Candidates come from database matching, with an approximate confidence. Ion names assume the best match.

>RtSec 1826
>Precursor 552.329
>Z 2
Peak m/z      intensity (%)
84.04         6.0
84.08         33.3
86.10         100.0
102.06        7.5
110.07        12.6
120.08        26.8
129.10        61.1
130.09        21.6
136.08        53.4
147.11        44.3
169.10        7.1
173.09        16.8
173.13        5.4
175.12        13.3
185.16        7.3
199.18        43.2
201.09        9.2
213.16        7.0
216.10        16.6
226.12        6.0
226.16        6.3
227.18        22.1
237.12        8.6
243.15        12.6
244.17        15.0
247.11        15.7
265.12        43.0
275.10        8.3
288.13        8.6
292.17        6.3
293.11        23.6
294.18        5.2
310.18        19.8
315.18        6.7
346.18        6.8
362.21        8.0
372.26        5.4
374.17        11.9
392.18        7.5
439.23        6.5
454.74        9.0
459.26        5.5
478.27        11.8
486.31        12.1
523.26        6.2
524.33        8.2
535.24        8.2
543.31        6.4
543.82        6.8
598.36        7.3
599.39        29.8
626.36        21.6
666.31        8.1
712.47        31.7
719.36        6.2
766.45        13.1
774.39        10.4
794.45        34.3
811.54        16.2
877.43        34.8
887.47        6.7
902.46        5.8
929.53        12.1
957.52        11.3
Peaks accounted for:
  84.04 Imm-E-H2O
  84.08 Imm-K-NH3
  86.10 Imm-L/I
  102.06 a1
  129.10 y1-H2O
  130.09 y1-NH3
  136.08 Imm-Y
  147.11 y1
  185.16 internal VL-CO
  199.18 internal LL-CO
  213.16 internal VL
  226.16 y2-H2O
  227.18 internal LL
  243.15 internal NK
  244.17 y2
  265.12 a2
  275.10 b2-H2O
  293.11 b2
  372.26 y3
  374.17 b3-H2O
  392.18 b3
  486.31 y4
  543.82 precursor-NH3++
  599.39 y5
  712.47 y6
  811.54 y7
Top hit: EYVLLNKPK
P(correct): 99%
Could also be: none found
Cleavages seen: 7 of 8 | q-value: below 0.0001 | Measured neutral mass: 1102.643 Da | Residues the ladder does not order: E1-Y2

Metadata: The sample comes from Maribacter sp. MAR_2009_72. Experimental condition: strain: MAR_2009_72 (DSM 29384); material: cells; medium: HaHa_100V with 0.3 g/L casamino acids; treatment: galactose; dose: 2 g/L; time: harvest at OD600 0.25. The digesting enzyme was trypsin. Fragmentation was carried out by HCD, with Q Exactive HF as the instrument.